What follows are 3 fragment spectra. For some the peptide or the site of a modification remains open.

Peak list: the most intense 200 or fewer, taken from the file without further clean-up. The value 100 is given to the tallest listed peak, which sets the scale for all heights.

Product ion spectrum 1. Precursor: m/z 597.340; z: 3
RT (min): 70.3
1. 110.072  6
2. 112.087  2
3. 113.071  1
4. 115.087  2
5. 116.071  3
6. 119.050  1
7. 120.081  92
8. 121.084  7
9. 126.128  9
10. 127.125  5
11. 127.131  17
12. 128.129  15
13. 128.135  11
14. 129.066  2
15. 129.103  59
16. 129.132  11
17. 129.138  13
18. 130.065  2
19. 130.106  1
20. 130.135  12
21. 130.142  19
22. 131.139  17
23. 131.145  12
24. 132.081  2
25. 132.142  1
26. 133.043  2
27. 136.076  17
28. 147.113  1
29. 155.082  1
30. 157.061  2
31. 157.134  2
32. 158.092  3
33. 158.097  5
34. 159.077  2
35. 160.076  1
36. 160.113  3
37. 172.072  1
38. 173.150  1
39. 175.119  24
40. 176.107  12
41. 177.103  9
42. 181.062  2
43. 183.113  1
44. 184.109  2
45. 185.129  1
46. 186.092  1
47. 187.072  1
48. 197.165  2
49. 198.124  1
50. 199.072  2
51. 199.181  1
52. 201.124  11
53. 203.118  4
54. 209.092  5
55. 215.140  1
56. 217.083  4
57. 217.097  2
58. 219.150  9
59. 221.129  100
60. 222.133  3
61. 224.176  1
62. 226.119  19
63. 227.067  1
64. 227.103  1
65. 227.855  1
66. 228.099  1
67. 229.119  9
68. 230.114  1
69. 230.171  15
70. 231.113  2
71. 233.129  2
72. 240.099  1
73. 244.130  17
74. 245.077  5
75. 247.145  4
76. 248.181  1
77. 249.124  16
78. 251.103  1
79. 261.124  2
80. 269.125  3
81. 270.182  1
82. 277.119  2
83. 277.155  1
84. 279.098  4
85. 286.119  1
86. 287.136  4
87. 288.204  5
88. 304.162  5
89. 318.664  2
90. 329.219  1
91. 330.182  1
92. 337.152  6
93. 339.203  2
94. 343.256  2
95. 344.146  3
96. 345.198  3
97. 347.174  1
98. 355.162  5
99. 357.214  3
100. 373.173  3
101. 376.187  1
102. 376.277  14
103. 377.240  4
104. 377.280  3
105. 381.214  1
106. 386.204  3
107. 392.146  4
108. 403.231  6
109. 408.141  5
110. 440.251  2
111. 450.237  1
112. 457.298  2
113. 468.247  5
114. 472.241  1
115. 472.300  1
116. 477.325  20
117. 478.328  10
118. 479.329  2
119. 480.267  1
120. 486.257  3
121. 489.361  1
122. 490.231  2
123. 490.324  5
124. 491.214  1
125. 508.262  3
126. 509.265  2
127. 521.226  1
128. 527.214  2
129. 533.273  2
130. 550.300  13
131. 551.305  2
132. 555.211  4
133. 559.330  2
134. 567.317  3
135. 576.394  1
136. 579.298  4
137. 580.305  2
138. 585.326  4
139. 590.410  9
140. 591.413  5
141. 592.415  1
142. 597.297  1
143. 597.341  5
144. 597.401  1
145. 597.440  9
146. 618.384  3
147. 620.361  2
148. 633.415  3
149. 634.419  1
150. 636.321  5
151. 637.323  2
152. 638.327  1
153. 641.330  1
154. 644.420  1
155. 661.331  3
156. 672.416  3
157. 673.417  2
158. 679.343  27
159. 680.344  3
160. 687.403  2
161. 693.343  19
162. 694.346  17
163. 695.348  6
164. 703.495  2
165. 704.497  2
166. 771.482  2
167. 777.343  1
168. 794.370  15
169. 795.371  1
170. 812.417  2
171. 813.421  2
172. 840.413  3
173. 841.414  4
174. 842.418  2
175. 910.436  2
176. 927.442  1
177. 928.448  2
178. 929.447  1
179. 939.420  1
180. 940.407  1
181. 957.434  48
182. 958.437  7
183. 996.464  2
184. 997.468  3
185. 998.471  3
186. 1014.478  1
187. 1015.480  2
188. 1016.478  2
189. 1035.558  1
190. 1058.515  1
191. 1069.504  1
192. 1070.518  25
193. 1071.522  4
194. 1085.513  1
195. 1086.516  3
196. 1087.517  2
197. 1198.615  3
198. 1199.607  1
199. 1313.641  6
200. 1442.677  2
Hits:
* [TMT6plex]-DYAGGFSSALITK[TMT6plex] selected as M+2 [very strong, 98%]
Bond coverage: 12 of 12; Precursor neutral mass: 1788.998 Da (M+2 peak); Residues the ladder does not order: none
Ion assignments:
- 120.081: F immonium
- 477.325: y2
- 130.142: reporter ion
- 693.343: b5
- 694.346: b5 isotope
- 131.139: reporter ion
- 136.076: Y immonium
- 127.131: reporter ion
- 128.129: reporter ion
- 230.171: intact tag
- 376.277: y1
- 129.138: reporter ion
- 130.135: reporter ion
- 131.145: reporter ion
- 129.132: reporter ion
- 128.135: reporter ion
- 478.328: y2 isotope
- 126.128: reporter ion
- 590.410: y3
- 121.084: F immonium isotope
- 695.348: b5 2nd isotope
- 591.413: y3 isotope
- 127.125: reporter ion
- 636.321: b4
- 841.414: b6 isotope
- 579.298: b3
- 997.468: b8-H2O isotope
- 377.280: y1 isotope
- 508.262: b2
- 998.471: b8-H2O 2nd isotope
- 1086.516: b9 isotope
- 345.198: b1
- 840.413: b6
- 704.497: y4 isotope
- 813.421: a6 isotope
- 479.329: y2 2nd isotope
- 703.495: y4
- 1015.480: b8 isotope
- 509.265: b2 isotope
- 580.305: b3 isotope
- 928.448: b7 isotope
- 637.323: b4 isotope
- 842.418: b6 2nd isotope
- 812.417: a6
- 996.464: b8-H2O
- 1016.478: b8 2nd isotope
- 1087.517: b9 2nd isotope
- 592.415: y3 2nd isotope
- 927.442: b7
- 1014.478: b8
- 1085.513: b9
- 480.267: a2
- 929.447: b7 2nd isotope
- 638.327: b4 2nd isotope
- 132.142: reporter ion isotope

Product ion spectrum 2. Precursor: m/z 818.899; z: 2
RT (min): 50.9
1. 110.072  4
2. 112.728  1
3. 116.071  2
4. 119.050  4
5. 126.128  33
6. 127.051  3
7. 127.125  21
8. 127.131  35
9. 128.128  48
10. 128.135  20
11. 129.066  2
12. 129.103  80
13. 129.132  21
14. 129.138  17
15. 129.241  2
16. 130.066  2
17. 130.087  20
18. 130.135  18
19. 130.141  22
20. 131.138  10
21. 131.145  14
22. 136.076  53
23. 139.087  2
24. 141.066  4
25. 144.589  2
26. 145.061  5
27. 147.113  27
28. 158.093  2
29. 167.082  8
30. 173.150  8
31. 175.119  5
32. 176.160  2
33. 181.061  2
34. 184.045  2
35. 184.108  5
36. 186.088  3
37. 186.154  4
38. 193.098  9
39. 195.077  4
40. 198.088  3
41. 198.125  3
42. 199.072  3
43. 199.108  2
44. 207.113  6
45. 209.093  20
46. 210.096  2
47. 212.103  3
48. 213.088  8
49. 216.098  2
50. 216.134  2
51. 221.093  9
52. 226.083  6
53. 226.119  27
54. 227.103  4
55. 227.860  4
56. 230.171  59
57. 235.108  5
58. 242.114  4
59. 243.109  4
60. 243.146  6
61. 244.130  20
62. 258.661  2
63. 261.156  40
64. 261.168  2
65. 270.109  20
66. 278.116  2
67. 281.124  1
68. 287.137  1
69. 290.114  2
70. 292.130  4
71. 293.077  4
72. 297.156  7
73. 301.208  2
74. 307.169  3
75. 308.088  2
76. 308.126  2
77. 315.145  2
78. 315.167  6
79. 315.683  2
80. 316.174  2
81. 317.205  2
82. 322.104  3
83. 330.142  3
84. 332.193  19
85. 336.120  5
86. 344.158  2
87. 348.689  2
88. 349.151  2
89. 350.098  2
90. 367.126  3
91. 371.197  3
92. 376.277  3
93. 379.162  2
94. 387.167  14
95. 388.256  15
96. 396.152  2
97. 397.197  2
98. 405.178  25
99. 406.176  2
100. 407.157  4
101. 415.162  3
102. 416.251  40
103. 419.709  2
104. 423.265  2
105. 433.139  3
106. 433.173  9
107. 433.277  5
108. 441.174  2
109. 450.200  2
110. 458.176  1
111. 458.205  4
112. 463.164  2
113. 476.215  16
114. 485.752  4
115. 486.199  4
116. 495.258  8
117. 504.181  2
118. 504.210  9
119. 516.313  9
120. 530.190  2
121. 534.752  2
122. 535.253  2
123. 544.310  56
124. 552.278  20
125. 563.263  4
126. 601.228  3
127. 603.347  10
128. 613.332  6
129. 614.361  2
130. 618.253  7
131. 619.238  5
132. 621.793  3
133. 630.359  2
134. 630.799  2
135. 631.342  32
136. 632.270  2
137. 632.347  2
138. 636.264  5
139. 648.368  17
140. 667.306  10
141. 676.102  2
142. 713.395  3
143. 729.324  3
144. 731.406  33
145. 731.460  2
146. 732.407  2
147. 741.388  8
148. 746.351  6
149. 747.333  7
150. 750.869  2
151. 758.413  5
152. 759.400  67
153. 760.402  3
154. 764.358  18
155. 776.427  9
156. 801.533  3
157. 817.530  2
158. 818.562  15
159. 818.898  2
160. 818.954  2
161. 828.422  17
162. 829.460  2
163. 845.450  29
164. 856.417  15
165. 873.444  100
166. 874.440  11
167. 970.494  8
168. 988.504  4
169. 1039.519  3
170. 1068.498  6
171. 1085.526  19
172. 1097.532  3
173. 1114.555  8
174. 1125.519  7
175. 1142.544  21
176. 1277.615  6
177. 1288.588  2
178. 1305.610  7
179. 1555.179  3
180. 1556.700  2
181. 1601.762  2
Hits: unknown
Precursor neutral mass: 1635.783 Da

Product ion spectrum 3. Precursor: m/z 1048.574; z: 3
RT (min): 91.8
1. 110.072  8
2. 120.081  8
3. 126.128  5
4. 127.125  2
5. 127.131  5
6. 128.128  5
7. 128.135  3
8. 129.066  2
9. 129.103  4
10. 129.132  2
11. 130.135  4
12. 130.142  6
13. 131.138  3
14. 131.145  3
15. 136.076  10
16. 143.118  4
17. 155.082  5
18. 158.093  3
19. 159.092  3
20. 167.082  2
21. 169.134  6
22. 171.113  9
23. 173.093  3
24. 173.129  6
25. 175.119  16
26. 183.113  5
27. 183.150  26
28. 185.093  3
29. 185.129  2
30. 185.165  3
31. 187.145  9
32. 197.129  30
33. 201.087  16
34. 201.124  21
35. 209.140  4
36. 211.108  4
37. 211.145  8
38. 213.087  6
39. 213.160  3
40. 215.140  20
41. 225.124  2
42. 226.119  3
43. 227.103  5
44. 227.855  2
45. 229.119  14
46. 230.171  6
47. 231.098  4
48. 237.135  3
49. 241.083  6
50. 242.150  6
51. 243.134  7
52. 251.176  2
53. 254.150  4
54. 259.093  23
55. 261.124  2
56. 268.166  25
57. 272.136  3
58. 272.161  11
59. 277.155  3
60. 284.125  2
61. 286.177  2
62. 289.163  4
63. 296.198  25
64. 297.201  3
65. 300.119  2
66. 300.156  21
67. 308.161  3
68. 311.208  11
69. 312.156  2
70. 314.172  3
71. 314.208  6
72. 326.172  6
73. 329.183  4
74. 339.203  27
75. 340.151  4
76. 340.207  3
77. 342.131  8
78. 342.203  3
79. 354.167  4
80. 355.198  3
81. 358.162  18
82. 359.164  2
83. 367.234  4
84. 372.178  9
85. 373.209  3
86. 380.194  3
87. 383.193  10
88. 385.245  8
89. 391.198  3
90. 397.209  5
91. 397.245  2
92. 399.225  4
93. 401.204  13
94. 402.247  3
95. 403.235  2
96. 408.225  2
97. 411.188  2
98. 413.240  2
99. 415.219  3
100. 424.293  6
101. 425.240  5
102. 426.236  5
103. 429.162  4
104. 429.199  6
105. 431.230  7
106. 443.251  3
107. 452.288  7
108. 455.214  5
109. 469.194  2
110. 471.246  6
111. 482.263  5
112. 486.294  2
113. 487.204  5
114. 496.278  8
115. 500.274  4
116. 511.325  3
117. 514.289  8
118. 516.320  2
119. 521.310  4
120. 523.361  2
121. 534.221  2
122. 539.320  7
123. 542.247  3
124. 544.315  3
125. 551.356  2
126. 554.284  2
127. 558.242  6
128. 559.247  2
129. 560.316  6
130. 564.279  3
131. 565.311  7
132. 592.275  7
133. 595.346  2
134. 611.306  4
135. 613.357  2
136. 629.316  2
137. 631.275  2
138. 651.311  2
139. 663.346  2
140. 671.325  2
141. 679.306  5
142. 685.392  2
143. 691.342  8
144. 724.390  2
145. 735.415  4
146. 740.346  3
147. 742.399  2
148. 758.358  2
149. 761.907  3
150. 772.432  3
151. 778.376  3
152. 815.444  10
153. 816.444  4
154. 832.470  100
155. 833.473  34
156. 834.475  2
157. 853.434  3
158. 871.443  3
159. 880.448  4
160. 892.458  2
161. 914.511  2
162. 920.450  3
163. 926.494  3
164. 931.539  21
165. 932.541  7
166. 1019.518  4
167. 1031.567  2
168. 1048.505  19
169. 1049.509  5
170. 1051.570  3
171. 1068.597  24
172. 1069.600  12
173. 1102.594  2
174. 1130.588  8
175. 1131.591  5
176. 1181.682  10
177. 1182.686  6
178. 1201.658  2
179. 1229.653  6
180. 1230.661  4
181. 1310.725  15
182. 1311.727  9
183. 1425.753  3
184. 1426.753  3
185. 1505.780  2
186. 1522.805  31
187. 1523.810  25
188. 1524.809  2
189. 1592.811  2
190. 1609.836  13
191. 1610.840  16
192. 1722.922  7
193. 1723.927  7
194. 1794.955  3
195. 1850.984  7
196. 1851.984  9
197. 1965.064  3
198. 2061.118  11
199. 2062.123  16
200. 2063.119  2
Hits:
* ITVAEVEEIVPIGALSPDEIHVPGIYINR [very strong, 99%]
Bond coverage: 23 of 28; Precursor neutral mass: 3142.700 Da; Residues the ladder does not order: I1-T2, I9-V10, P11-I12, G13-A14, G24-I25
Ion assignments:
- 832.470: y7
- 833.473: y7 isotope
- 1522.805: y13
- 197.129: b2-H2O
- 339.203: internal PIGA
- 183.150: internal PI-CO
- 268.166: internal PIG
- 296.198: b3-H2O
- 1523.810: y13 isotope
- 1068.597: y9
- 259.093: internal EE
- 300.156: internal VAE
- 201.124: internal TV
- 931.539: y8
- 215.140: b2
- 358.162: internal EVE
- 175.119: y1
- 2062.123: y19 isotope
- 201.087: internal AE
- 1610.840: y14 isotope
- 1310.725: y11
- 229.119: internal EV
- 1609.836: y14
- 401.204: internal TVAE
- 1069.600: y9 isotope
- 272.161: internal TVA
- 2061.118: y19
- 1181.682: y10
- 815.444: y7-NH3
- 136.076: Y immonium
- 171.113: internal VA
- 1851.984: y17 isotope
- 187.145: a2
- 1311.727: y11 isotope
- 372.178: internal EEI
- 211.145: internal PI
- 496.278: b5-H2O
- 385.245: b4
- 342.131: internal PDE
- 691.342: internal PDEIHV
- 514.289: b5
- 110.072: H immonium
- 592.275: internal PDEIH
- 539.320: internal PIGALS
- 452.288: internal PIGAL
- 565.311: y4
- 431.230: internal PGIY
- 1850.984: y17
- 932.541: y8 isotope
- 243.134: internal EI
- 1722.922: y15
- 1723.927: y15 isotope
- 471.246: internal VEEI
- 213.087: internal PD
- 242.150: internal IGA
- 314.208: b3
- 173.129: internal TV-CO
- 130.142: reporter ion
- 1182.686: y10 isotope
- 241.083: internal EE-H2O
- 429.199: internal AEVE
- 128.128: reporter ion
- 155.082: internal PG
- 183.113: internal TV-H2O
- 126.128: reporter ion
- 455.214: internal PDEI
- 487.204: internal EVEE
- 127.131: reporter ion
- 231.098: internal EE-CO
- 735.415: y6
- 354.167: internal EEI-H2O
- 289.163: y2
- 340.151: internal EVE-H2O
- 211.108: internal EV-H2O
- 130.135: reporter ion
- 209.140: internal HV-CO
- 143.118: internal VA-CO
- 254.150: internal VPG
- 429.162: internal SPDE
- 367.234: b4-H2O
- 399.225: internal VAEV
- 816.444: y7-NH3 isotope
- 329.183: internal GALS
- 272.136: y2-NH3
- 402.247: y3
- 213.160: internal IV
- 761.907: y13^2
- 380.194: internal EIH
- 871.443: b8
- 1051.570: y9-NH3
- 131.145: reporter ion
- 544.315: internal PGIYI
- 853.434: b8-H2O
- 340.207: internal PIGA isotope
- 158.093: y1-NH3
- 237.135: internal HV
- 297.201: b3-H2O isotope
- 391.198: internal YIN
- 1426.753: y12 isotope
- 185.165: internal IV-CO
- 131.138: reporter ion
- 342.203: internal EIV
- 1425.753: y12
- 173.093: internal AE-CO
- 185.093: internal SP
- 277.155: internal IY
- 128.135: reporter ion
- 129.066: internal GA
- 613.357: b6
- 1524.809: y13 2nd isotope
- 129.132: reporter ion
- 595.346: b6-H2O
- 742.399: b7
- 167.082: internal SP-H2O
- 408.225: y7-NH3^2
- 359.164: internal EVE isotope
- 127.125: reporter ion
- 486.294: a5
- 225.124: internal EI-H2O
- 834.475: y7 2nd isotope
- 2063.119: y19 2nd isotope
- 185.129: internal AL
- 914.511: y8-NH3
- 724.390: b7-H2O
- 300.119: internal SPD
- 1505.780: y13-NH3
- 1201.658: y22^2
- 1592.811: y14-NH3

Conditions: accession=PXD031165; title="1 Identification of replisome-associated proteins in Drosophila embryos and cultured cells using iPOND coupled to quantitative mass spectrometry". Organism of origin: Drosophila melanogaster. Sample conditions: extract: iPOND streptavidin pull-down of EdU-labelled nascent chromatin; multiplexed conditions: EdU pulse and thymidine chase replicates. Proteins were digested with trypsin. Ion dissociation was performed by HCD.